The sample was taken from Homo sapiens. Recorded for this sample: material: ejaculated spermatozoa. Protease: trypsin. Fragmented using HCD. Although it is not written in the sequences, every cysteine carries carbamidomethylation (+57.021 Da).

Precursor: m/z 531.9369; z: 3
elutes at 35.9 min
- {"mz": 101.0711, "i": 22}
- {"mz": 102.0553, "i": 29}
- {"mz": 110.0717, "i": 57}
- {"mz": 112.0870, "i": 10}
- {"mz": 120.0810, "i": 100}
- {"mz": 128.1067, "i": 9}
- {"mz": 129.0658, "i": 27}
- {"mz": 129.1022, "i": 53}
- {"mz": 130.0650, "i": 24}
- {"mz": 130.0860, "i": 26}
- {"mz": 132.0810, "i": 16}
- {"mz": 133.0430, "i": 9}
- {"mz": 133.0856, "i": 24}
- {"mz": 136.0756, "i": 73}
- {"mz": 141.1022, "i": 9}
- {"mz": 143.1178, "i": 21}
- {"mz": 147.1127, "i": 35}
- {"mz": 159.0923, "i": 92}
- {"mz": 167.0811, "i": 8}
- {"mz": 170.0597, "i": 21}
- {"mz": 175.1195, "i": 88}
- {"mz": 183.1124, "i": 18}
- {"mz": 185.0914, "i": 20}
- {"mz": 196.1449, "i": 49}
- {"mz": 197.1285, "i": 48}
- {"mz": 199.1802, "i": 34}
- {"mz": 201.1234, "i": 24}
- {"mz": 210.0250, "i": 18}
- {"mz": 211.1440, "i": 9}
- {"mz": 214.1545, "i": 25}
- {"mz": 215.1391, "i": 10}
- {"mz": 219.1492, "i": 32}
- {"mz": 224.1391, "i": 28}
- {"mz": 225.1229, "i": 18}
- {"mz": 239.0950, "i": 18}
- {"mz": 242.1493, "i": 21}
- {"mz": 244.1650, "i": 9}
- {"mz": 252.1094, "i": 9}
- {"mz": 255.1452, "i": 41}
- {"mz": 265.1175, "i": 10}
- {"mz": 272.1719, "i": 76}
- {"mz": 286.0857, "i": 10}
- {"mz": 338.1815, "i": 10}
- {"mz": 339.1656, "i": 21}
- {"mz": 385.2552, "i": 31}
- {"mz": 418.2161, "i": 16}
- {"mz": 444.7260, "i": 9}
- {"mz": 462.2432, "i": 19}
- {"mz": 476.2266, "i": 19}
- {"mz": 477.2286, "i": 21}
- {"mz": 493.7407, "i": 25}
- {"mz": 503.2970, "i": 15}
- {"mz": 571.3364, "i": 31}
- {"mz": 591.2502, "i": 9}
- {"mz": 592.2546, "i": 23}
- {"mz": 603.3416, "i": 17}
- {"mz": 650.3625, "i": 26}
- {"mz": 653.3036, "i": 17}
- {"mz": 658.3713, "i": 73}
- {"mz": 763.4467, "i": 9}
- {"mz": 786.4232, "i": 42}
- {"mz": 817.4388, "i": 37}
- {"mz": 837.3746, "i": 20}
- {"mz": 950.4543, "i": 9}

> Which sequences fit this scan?
1) QLWENHQSWIPR (confident)

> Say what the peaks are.
101.0711 [a1+], 102.0553 [immonium E], 110.0717 [immonium H], 112.0870 [immonium R-NH3], 159.0923 [immonium W], 175.1195 [y1+], 214.1545 [a2+], 224.1391 [b2-H2O+], 225.1229 [b2-NH3+], 242.1493 [b2+], 255.1452 [y2-NH3+], 272.1719 [y2+], 385.2552 [y3+], 462.2432 [y7++], 571.3364 [y4+], 653.3036 [b5-H2O+], 658.3713 [y5+], 786.4232 [y6+]

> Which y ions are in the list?
y1, y2, y3, y4, y5, y6 and y7.

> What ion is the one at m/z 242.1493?
You are looking at b2+ at m/z 242.1493, which corresponds to the first 2 residues (QL), charge 1+.

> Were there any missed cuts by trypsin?
Missed cleavages: none.

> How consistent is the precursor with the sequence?
m/z calculated: 531.9355. Resulting error: +2.5 ppm.